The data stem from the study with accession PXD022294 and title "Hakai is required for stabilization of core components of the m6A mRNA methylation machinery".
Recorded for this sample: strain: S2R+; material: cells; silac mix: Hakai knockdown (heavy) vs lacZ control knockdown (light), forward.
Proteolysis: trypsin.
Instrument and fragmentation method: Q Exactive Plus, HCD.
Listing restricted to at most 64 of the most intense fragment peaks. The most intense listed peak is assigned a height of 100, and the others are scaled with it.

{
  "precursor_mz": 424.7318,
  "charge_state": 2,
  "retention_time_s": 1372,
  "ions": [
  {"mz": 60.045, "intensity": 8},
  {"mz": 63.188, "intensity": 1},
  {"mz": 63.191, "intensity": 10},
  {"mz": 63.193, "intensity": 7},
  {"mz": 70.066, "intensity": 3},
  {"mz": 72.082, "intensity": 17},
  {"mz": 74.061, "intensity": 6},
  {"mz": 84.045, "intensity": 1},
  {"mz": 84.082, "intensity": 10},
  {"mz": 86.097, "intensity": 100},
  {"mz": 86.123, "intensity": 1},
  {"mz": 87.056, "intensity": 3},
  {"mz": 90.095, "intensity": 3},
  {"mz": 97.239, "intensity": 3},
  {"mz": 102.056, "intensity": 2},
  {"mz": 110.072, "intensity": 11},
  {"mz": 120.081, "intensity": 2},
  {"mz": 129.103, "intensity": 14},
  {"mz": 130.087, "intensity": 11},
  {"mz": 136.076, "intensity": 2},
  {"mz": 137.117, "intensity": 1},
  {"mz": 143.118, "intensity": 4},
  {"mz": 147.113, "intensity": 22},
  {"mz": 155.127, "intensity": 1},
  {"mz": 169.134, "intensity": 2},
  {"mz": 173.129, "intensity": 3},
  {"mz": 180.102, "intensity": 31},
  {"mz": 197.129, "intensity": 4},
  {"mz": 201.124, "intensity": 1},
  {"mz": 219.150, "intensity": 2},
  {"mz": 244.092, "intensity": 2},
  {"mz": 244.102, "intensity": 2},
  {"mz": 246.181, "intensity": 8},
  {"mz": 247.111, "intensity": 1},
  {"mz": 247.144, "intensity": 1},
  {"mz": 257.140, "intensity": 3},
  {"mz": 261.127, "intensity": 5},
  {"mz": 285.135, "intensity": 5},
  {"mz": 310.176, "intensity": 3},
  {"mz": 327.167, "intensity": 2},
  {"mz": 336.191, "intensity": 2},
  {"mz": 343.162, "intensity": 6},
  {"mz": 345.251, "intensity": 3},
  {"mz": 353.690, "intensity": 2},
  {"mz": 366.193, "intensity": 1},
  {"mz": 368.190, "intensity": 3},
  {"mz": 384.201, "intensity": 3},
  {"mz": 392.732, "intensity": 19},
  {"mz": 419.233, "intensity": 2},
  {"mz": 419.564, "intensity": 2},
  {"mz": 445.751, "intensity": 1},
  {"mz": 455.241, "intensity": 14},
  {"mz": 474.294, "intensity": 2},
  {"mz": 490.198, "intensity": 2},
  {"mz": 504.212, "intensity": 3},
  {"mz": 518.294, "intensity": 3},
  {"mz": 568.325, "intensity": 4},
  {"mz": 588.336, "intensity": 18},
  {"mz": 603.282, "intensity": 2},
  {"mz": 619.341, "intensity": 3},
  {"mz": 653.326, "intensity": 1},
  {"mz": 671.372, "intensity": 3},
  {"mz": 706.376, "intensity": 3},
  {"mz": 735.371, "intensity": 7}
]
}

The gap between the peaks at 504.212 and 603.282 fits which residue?
That is a gap of 99.070, so it matches valine (V) (residue mass 99.068).

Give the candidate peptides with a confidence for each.
LM[Oxidation]NEVVK
Conf.: 99%
Could also be: none

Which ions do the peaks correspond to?
y_1 = 147.113; y_2 = 246.181; y_3 = 345.251; y_4 = 474.294; y_5 = 588.336; y_6 = 735.371; y_6++ = 368.190; b_2 = 261.127; b_4 = 504.212; b_5 = 603.282; y_1-H2O = 129.103; y_1-NH3 = 130.087; y_6-CH4SO = 671.372; y_6-CH4SO++ = 336.191; b_2-CH4SO = 197.129; p-CH4SO++ = 392.732; internal NE = 244.092; internal NEV = 343.162; internal M[Oxidation]NEV = 490.198; immonium V = 72.082; immonium E-H2O = 84.045; immonium K-NH3 = 84.082; immonium L/I = 86.097; immonium N = 87.056; immonium E = 102.056